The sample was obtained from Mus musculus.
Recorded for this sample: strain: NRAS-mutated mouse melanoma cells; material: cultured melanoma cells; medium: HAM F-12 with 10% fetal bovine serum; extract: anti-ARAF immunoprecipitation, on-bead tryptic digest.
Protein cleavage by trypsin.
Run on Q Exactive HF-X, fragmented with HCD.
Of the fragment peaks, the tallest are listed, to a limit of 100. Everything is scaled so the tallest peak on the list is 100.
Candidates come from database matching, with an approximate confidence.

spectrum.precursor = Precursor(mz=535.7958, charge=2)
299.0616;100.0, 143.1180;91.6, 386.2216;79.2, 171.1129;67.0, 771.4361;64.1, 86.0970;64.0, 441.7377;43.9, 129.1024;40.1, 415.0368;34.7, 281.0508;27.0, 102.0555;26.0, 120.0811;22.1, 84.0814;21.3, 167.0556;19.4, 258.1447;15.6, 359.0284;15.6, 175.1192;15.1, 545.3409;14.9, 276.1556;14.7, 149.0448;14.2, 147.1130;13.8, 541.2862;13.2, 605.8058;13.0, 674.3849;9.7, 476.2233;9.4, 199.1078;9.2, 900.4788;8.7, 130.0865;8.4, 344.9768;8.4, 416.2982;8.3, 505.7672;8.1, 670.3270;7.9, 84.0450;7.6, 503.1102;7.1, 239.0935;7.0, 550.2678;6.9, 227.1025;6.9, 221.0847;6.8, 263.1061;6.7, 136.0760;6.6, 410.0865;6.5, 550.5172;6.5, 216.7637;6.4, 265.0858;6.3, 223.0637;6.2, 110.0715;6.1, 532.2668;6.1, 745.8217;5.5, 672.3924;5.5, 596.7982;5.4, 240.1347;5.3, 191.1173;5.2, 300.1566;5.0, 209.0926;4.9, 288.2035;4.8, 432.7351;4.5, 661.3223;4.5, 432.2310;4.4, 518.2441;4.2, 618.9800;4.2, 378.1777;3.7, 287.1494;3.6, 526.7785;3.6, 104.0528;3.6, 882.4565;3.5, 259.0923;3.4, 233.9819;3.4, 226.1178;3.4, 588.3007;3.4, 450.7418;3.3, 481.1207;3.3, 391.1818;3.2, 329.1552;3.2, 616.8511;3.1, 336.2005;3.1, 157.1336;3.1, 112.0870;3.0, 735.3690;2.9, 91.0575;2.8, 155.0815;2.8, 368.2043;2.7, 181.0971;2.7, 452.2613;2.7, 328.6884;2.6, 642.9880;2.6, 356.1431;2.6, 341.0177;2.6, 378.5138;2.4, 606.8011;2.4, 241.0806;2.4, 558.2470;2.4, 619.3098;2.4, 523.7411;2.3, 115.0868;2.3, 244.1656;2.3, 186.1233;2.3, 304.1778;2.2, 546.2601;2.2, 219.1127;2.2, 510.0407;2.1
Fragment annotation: 84.0450 is immonium E-H2O, 84.0814 is immonium K-NH3, 86.0970 is immonium L/I, 102.0555 is immonium E, 112.0870 is immonium R-NH3, 143.1180 is a2, 171.1129 is b2, 175.1192 is y1, 199.1078 is internal EP-CO, 209.0926 is internal EP-H2O, 227.1025 is internal EP, 240.1347 is internal EK-H2O, 241.0806 is internal EE-H2O, 258.1447 is internal EK, 259.0923 is internal EE, 288.2035 is y2, 300.1566 is b3, 328.6884 is y5-H2O^2, 356.1431 is internal EPE, 386.2216 is y6^2, 416.2982 is y3, 441.7377 is y7-H2O^2, 450.7418 is y7^2, 545.3409 is y4, 674.3849 is y5, 771.4361 is y6, 900.4788 is y7
Call: GLEPEEKLR - 0.99
Modifications: none
Calculated mass: 1069.5768 Da
Mass error: +0.3 ppm
Intensity explained: 50%
Cleavages seen: 7 of 8
Observed mass: 1069.577 Da
Order taken from the database: G1-L2